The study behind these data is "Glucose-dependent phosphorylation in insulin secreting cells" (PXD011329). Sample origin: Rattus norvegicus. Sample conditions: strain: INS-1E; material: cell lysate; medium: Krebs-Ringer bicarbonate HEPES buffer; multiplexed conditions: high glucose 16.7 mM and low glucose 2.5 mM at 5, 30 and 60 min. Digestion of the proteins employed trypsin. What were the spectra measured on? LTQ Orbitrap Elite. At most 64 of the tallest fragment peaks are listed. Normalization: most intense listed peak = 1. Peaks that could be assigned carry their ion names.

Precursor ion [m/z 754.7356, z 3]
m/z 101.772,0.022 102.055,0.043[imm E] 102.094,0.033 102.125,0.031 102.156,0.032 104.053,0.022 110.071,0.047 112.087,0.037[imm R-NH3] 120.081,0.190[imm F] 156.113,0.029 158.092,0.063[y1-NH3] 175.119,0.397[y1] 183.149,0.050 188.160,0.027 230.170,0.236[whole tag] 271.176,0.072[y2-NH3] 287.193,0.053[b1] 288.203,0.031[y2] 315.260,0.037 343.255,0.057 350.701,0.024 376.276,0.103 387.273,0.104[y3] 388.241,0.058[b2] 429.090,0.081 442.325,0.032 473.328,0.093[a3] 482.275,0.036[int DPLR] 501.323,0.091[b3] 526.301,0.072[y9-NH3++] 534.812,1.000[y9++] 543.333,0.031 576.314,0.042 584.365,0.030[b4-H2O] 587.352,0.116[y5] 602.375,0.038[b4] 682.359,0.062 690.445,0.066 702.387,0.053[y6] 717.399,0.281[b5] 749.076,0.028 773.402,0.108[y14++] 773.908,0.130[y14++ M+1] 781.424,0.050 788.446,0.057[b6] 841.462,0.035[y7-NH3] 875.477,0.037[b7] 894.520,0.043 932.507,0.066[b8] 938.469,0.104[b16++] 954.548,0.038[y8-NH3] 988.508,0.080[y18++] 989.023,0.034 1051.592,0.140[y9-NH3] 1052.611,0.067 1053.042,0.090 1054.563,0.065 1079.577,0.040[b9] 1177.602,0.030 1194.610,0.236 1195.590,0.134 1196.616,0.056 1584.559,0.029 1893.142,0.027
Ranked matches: {"(+229.16)-GTITDASGFDPLRDAEVLR": "very high, 99%"}
Molecular formula: C95[13C]4H161N26[15N]O33 | Mass error: -0.2 ppm | Matched intensity: 70% | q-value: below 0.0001 | Protein: Annexin (Anxa11, F7FLB7) | Location: 293-311 | Protein's organism: Rattus norvegicus | Neutral mass: 2261.185 Da